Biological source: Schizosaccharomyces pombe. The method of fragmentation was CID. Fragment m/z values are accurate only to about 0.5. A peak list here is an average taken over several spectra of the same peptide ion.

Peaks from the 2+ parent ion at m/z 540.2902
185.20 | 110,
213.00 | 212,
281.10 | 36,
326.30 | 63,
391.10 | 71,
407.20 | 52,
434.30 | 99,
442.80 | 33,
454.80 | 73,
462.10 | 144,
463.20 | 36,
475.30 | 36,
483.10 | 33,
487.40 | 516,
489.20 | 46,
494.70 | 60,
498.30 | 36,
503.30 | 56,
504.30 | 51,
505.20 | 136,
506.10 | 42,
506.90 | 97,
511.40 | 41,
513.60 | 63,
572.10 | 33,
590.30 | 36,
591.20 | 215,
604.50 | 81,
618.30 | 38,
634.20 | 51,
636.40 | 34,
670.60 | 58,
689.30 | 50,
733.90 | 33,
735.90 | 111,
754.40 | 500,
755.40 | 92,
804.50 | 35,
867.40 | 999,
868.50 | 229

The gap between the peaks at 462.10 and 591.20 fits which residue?
Gap of 129.10 observed, consistent with residue mass 129.04 for glutamate (E).

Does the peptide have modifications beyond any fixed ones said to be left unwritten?
No, none to report.

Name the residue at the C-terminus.
Arginine (R)

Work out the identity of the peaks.
391.10  y3
462.10  y4
591.20  y5
754.40  y6
867.40  y7
434.30  y7 2+
213.00  b2
326.30  b3
489.20  b4
618.30  b5
689.30  b6
185.20  a2
590.30  a5
463.20  y4 M+1
755.40  y6 M+1
868.50  y7 M+1

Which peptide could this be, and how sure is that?
1. IVIYEASER: 99%

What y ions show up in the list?
y3, y4, y5, y6 and y7.

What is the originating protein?
Lysine-specific histone demethylase 1 (lsd1, Q9Y802), residues 297 to 305.

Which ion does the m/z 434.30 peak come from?
The identity of the m/z 434.30 peak is y7 2+: the last 7 residues (IYEASER), charge 2+.